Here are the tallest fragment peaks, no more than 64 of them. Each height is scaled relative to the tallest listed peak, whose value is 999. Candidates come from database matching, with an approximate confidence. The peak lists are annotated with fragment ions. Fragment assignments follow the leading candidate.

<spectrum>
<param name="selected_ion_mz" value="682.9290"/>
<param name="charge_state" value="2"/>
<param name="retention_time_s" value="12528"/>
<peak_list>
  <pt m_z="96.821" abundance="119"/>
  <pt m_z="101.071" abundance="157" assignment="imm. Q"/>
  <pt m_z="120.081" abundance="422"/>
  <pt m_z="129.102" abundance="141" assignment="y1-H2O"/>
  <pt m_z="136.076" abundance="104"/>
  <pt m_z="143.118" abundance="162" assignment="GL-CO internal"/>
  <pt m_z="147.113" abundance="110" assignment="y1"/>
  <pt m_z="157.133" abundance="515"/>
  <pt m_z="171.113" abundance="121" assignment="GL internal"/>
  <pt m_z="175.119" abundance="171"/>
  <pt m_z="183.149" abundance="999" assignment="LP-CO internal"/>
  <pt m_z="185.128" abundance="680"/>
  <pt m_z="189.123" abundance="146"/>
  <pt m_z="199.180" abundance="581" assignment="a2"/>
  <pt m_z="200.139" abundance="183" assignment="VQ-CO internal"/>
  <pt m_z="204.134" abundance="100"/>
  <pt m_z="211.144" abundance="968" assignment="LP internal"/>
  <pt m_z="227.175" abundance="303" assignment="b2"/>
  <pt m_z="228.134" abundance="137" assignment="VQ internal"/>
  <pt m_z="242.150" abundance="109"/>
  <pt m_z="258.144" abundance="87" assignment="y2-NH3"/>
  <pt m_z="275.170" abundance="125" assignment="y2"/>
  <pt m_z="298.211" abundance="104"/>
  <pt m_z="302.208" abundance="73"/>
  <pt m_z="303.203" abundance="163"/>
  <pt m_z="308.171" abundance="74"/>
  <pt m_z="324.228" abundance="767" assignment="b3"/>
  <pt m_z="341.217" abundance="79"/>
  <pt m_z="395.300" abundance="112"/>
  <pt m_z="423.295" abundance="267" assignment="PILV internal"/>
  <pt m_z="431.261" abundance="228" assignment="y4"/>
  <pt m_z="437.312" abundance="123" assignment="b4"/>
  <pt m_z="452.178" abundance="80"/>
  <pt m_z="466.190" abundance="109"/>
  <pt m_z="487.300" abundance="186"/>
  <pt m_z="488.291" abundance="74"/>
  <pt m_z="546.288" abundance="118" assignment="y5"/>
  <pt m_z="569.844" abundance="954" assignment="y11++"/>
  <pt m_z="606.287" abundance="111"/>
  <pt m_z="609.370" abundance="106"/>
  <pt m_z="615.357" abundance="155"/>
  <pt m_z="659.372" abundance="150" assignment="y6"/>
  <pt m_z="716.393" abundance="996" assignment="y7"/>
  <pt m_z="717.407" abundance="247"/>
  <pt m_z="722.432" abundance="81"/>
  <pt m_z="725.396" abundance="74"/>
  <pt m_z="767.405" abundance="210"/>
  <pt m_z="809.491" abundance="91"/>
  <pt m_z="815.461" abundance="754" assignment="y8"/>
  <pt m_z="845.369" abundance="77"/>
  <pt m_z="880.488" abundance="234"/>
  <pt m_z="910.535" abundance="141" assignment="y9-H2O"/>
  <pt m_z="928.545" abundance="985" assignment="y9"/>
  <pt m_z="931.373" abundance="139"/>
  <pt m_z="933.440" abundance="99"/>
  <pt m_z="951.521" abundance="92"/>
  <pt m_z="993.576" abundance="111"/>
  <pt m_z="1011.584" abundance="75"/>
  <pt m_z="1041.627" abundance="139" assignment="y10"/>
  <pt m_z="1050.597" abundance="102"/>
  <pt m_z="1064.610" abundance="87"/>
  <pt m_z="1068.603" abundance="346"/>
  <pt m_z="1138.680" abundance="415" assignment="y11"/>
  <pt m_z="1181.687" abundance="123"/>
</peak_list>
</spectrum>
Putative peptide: LLPILVGLDGVQK
Reliability: near certain, 99%
Modifications: none
Explained intensity: 63%
Precursor neutral mass: 1363.843 Da
Residues whose order the peaks leave open: G10-V11

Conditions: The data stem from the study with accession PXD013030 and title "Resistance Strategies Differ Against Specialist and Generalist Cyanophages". Recorded for this sample: organism: Synechococcus; treatment: uninfected. Digestion: trypsin. The spectra come from Q Exactive, and fragmentation was by HCD.